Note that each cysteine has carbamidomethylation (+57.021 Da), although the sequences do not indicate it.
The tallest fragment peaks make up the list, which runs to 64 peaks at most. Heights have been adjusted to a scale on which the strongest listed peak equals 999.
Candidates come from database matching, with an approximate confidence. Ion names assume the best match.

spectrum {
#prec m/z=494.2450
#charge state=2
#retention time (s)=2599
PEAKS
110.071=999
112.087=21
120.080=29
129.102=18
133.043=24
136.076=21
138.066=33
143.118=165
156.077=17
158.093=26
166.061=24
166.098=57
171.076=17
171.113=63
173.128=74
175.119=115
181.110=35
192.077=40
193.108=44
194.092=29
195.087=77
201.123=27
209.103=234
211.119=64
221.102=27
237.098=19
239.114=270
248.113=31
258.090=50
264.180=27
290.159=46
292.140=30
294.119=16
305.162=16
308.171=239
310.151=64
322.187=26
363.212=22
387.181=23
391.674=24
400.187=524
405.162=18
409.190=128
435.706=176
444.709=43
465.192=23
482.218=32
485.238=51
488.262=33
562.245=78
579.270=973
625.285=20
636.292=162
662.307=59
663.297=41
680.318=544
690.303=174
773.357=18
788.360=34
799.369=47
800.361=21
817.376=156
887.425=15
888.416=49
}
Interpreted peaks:
- 110.071: H immonium
- 112.087: R-NH3 immonium
- 120.080: F immonium
- 133.043: C(cam) immonium
- 143.118: a2
- 158.093: y1-NH3
- 171.113: b2
- 175.119: y1
- 181.110: AH-CO internal
- 209.103: AH internal
- 211.119: HT-CO internal
- 221.102: HT-H2O internal
- 239.114: HT internal
- 258.090: PC internal
- 290.159: b3-H2O
- 292.140: AHT-H2O internal
- 305.162: y2-NH3
- 308.171: b3
- 310.151: AHT internal
- 322.187: y2
- 400.187: y6-H2O^2
- 405.162: PCF internal
- 409.190: y6^2
- 435.706: y7-H2O^2
- 444.709: y7^2
- 465.192: y3-NH3
- 482.218: y3
- 485.238: prec-H2O^2
- 488.262: b5-H2O
- 562.245: y4-NH3
- 579.270: y4
- 662.307: y5-H2O
- 663.297: y5-NH3
- 680.318: y5
- 799.369: y6-H2O
- 817.376: y6
- 888.416: y7
Peptide: VAHTPCFR (prob. 99%)
Elemental formula: C43H66N14O11S
Bonds covered: 7 of 7
Protein match: Serine--tRNA ligase (serS, Q1LQJ5)
Location: 264-271
Species: Cupriavidus metallidurans
Stretches of unproven order: none

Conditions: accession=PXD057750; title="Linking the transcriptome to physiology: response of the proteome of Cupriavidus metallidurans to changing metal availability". The sample originates from Cupriavidus metallidurans CH34. Recorded for this sample: medium: Tris-buffered mineral salt medium with sodium gluconate. Enzymatic digestion was performed using trypsin. The fragmentation method was HCD, and the measurements were made on Orbitrap Exploris 480.